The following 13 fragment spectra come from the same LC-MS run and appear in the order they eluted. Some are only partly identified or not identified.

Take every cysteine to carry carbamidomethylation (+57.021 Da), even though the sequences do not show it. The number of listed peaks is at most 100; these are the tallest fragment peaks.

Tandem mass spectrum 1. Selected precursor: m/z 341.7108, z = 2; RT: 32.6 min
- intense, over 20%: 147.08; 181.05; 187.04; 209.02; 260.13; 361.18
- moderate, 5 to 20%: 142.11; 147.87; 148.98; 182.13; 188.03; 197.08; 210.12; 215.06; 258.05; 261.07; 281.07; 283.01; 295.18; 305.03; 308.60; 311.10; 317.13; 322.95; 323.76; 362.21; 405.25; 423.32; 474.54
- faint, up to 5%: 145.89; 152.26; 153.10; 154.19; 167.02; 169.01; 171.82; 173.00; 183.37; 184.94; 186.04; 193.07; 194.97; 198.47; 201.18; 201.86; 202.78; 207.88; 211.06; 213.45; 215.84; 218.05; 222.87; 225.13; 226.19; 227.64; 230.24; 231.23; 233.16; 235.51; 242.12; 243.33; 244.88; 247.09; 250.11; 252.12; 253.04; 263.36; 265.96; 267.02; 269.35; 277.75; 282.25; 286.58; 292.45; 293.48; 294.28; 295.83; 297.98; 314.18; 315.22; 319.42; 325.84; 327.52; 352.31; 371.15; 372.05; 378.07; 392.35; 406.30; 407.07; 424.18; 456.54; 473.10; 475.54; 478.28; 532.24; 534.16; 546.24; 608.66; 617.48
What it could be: no reliable match
Neutral mass: 681.407 Da

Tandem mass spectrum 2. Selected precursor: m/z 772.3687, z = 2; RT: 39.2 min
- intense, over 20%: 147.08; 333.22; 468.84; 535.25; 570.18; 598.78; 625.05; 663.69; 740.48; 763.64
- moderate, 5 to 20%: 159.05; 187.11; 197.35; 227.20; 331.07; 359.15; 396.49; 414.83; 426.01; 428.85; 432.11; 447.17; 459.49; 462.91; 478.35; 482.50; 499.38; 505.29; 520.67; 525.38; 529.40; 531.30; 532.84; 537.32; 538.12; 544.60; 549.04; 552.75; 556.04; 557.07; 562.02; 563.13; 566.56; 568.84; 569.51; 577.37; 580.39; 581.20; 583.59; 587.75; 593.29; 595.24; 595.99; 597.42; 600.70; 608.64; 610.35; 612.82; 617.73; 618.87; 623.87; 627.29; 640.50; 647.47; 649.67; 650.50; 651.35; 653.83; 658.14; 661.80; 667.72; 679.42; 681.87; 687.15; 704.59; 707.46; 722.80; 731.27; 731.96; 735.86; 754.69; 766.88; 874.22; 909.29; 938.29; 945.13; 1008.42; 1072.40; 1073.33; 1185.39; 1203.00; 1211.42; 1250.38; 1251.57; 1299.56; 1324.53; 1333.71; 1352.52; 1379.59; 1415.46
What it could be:
1. KTEINM(ox)EFSDSVK, 0.85
Chemical formula: C65H106N16O25S | Protein's organism: Filifactor alocis | Neutral mass: 1542.723 Da
Identified fragments: y1 (147.08) | a3 (331.07) | y3 (333.22) | b3 (359.15) | y5 (535.25) | precursor-H2O 2+ (763.64) | y9 (1072.40) | y10 (1185.39) | b10 (1211.42) | b12-H2O (1379.59) | y12 (1415.46)

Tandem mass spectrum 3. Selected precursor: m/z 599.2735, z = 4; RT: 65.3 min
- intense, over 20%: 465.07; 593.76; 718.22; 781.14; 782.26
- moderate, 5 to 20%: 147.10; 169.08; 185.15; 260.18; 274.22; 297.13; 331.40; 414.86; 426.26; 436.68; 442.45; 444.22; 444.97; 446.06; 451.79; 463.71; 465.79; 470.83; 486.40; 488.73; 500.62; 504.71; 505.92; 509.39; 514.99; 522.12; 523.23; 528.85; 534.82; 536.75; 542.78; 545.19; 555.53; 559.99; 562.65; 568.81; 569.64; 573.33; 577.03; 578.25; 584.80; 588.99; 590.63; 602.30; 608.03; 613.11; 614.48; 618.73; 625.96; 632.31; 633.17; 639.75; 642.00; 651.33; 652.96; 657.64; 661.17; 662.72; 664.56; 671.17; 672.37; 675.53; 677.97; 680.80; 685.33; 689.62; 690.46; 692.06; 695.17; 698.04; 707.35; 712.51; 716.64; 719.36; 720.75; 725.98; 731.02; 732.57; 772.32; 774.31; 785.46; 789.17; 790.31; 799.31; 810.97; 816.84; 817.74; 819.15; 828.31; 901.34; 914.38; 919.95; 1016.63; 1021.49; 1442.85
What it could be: no reliable match
Neutral mass: 2393.065 Da

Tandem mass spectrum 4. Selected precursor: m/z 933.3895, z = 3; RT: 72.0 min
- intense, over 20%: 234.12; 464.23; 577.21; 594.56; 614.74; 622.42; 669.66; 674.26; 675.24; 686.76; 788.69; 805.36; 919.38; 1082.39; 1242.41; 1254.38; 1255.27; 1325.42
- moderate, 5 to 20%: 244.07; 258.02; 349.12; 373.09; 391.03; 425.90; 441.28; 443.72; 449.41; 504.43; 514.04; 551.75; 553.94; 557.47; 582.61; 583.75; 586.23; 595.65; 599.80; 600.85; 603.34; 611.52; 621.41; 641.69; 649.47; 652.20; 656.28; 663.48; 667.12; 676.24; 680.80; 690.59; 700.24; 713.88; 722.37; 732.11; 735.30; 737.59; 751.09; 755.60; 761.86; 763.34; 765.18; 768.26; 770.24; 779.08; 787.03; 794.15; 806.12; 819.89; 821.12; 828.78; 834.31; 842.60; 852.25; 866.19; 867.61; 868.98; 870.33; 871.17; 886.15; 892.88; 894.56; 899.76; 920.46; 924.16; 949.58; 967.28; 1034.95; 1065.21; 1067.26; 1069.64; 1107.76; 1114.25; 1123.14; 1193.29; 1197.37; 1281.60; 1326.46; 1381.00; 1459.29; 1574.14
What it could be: no reliable match
Neutral mass: 2797.147 Da

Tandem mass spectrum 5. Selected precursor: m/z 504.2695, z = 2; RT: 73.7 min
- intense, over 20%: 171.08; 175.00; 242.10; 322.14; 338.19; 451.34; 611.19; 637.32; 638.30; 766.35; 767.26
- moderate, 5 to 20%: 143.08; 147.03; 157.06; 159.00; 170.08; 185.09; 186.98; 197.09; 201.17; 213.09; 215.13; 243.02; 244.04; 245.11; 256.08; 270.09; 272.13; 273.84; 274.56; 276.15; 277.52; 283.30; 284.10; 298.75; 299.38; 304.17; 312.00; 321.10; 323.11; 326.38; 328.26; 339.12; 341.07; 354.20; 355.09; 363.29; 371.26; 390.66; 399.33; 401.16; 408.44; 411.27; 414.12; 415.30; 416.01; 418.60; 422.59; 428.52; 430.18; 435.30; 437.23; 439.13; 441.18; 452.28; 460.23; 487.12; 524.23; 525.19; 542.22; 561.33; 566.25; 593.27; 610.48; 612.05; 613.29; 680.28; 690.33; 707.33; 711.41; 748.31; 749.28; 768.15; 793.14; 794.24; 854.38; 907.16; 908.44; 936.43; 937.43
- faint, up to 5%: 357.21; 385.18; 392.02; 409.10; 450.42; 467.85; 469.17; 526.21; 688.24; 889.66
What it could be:
1. AGLEWLYR, 0.95
Chemical formula: C48H70N12O12 | Protein's organism: Filifactor alocis | Neutral mass: 1006.524 Da
Identified fragments: y1-H2O (157.06) | immonium W (159.00) | y1 (175.00) | b3 (242.10) | y2-NH3 (321.10) | y2 (338.19) | b4 (371.26) | y3 (451.34) | y3 isotope (452.28) | y4 (637.32) | y4 isotope (638.30) | y5-H2O (748.31) | y5 (766.35) | y5 isotope (767.26) | y7 (936.43)

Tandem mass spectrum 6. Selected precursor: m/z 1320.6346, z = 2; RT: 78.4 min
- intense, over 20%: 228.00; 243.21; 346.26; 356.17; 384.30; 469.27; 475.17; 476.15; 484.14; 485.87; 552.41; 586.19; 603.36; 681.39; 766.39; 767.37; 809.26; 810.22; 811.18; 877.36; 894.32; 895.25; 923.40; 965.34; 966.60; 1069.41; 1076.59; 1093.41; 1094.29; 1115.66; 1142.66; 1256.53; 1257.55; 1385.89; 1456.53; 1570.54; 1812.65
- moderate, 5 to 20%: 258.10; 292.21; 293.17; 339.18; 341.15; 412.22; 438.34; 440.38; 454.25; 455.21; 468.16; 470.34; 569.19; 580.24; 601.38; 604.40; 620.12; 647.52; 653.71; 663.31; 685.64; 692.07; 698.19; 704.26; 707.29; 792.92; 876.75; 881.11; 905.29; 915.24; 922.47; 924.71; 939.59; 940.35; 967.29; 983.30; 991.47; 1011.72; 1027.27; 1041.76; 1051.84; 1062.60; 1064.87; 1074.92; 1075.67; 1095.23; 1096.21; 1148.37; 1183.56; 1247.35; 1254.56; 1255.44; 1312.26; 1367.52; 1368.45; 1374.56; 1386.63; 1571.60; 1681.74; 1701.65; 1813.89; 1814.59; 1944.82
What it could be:
1. LDQLQTEIENAEYQAQYQEAQK, 0.90
Chemical formula: C113H174N30O43 | Protein's organism: Filifactor alocis | Neutral mass: 2639.255 Da
Identified fragments: y3 (346.26) | y4 (475.17) | y4 isotope (476.15) | b5-H2O (580.24) | y5-NH3 (586.19) | y6 (766.39) | y6 isotope (767.37) | y7 (894.32) | y7 isotope (895.25) | b8-H2O (923.40) | y8 (965.34) | y9 (1093.41) | y9 isotope (1094.29) | y19 2+ (1142.66) | y10 (1256.53) | y10 isotope (1257.55) | b12-NH3 or y11-H2O (1367.52) | y12 (1456.53) | y13 (1570.54) | y13 isotope (1571.60) | y15 (1812.65)

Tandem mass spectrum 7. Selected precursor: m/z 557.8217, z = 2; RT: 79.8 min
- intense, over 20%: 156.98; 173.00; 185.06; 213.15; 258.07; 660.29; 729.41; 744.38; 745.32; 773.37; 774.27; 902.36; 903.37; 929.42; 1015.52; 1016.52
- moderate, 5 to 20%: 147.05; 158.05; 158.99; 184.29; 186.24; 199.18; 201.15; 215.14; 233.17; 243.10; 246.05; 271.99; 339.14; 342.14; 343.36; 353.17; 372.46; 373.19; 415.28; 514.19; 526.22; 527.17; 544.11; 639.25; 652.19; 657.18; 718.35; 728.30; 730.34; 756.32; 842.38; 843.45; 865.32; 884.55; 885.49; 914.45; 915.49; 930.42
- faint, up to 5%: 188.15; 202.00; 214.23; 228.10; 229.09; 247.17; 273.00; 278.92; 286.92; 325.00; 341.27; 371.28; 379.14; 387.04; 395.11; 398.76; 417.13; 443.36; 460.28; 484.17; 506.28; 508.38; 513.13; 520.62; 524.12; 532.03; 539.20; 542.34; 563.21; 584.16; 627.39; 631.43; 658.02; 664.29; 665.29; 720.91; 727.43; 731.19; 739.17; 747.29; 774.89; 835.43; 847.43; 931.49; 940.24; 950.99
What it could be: no reliable match
Neutral mass: 1113.629 Da

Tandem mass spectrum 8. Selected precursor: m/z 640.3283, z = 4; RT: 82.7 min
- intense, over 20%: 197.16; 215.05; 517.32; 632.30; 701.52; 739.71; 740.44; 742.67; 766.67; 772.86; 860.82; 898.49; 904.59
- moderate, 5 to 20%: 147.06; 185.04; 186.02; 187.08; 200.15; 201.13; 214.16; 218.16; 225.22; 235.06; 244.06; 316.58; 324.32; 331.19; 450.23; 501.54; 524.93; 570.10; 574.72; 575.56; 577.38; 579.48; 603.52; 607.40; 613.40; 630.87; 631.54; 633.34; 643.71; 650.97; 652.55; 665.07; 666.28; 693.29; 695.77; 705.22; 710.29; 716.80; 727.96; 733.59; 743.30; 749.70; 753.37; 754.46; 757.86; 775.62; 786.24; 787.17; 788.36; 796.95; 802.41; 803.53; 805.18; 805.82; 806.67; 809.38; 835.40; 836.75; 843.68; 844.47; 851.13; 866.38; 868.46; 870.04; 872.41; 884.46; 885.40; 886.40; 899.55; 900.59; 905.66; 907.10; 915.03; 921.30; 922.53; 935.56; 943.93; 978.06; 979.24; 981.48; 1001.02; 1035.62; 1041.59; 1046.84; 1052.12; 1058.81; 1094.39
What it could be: unassigned
Neutral mass: 2557.284 Da

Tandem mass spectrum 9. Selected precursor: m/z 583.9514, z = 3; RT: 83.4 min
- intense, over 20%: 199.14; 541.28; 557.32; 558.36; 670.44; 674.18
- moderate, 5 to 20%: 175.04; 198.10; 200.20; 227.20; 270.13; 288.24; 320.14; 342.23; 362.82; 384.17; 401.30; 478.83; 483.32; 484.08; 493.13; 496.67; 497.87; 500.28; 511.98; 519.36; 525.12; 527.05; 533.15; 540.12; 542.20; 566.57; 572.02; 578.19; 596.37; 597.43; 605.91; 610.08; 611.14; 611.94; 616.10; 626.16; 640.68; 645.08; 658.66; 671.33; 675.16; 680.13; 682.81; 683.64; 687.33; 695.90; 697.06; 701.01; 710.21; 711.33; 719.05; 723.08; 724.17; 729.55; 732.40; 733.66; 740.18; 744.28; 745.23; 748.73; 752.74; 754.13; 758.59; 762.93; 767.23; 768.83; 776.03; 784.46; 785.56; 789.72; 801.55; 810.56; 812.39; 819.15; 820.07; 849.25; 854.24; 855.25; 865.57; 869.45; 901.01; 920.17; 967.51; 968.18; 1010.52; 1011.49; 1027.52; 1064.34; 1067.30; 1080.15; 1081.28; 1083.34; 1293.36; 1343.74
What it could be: no peptide assigned
Neutral mass: 1748.832 Da

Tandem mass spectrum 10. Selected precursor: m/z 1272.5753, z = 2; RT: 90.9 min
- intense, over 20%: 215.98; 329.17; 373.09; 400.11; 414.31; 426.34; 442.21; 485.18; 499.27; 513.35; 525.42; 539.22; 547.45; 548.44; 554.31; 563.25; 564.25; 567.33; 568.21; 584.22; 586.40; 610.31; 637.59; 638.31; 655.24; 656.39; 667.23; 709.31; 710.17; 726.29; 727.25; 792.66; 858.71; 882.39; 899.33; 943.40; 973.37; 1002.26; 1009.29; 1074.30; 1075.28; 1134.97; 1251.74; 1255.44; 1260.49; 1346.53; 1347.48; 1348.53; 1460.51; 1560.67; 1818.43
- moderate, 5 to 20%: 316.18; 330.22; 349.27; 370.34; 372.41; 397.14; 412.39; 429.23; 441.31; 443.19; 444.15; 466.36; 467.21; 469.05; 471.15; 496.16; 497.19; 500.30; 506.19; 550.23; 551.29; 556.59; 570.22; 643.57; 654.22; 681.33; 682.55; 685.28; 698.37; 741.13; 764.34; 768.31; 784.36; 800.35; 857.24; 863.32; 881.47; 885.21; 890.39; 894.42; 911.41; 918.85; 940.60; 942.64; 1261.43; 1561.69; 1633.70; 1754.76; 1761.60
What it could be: unassigned
Neutral mass: 2543.136 Da

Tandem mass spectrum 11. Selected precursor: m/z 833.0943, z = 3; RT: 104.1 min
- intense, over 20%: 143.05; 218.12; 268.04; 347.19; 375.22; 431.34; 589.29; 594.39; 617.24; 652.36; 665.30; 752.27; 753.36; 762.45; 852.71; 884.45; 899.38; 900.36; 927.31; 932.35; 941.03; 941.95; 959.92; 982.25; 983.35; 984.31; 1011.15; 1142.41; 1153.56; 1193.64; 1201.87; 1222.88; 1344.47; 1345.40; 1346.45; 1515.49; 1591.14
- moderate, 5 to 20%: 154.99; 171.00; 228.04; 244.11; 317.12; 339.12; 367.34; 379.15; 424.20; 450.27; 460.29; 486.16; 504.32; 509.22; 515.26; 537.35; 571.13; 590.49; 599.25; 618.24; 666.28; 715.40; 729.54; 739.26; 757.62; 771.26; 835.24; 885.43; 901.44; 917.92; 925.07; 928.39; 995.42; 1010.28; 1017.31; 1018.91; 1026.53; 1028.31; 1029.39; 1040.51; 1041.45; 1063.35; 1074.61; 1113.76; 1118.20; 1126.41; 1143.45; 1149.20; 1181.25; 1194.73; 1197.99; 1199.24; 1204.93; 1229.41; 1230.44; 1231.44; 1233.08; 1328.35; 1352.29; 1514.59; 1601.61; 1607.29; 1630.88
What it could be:
1. GIGFLEPGIVGLDSNEFSAYNVAK, 0.98
Chemical formula: C114H173N27O36 | Protein's organism: Filifactor alocis | Neutral mass: 2496.261 Da
Identified fragments: a2 (143.05) | b2 (171.00) | y2 (218.12) | b3 (228.04) | y3 (317.12) | b4 (375.22) | y8 2+ (450.27) | a6 (589.29) | y5 (594.39) | b6-H2O (599.25) | b6 (617.24) | b6 isotope (618.24) | y6 (665.30) | y6 isotope (666.28) | y13 2+ (729.54) | y7 (752.27) | y7 isotope (753.36) | b8 (771.26) | b9 (884.45) | b9 isotope (885.43) | y8 (899.38) | y8 isotope (900.36) | y18 2+ (941.03) | b10 (983.35) | y9 (1028.31) | b11 (1040.51) | y10 (1142.41) | y10 isotope (1143.45) | b12 (1153.56) | y11 (1229.41) | y11 isotope (1230.44) | y12 (1344.47) | y12 isotope (1345.40) | y14 (1514.59)

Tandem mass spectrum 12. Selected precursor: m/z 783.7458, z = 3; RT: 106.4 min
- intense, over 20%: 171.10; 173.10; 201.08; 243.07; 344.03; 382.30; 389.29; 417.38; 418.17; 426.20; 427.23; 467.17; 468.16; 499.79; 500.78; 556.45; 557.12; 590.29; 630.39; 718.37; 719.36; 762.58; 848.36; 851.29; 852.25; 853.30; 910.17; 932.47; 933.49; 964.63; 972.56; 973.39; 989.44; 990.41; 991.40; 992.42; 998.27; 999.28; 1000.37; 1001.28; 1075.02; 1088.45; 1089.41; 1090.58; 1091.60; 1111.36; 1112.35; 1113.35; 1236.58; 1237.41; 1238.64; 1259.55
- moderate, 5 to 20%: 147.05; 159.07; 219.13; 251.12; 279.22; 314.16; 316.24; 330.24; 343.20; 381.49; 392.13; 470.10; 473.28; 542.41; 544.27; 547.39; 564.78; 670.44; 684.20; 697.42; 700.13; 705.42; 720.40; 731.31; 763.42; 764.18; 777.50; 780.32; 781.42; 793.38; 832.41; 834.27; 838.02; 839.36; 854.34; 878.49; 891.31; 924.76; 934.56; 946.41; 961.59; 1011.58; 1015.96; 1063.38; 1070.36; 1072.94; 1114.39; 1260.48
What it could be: not identified
Neutral mass: 2348.216 Da

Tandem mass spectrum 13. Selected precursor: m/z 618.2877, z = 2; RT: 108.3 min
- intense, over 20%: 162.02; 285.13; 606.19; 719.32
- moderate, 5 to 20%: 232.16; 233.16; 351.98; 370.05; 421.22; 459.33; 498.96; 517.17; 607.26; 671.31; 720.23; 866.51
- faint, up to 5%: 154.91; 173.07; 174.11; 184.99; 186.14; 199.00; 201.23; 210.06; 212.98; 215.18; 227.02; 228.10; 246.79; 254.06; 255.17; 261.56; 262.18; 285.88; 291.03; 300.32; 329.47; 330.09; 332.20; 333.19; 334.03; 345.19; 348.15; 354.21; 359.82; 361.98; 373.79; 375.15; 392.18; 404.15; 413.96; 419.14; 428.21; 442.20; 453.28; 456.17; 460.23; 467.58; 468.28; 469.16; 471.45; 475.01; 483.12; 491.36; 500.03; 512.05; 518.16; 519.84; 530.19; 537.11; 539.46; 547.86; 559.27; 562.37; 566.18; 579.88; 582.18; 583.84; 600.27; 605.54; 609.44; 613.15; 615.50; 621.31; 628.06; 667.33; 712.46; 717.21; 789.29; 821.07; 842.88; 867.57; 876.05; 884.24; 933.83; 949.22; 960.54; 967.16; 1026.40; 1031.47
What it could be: none found
Neutral mass: 1234.561 Da

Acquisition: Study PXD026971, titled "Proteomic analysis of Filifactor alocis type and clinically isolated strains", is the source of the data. In terms of species, the sample is from Filifactor alocis. Conditions of this sample: material: cells; medium: fastidious anaerobe agar; time: 3 days; extract: tryptic digest (PreOmics iST). Proteolysis was carried out with trypsin. Spectra were recorded on Orbitrap Fusion using HCD fragmentation. Fragment masses are of low resolution, good to about 0.5 m/z.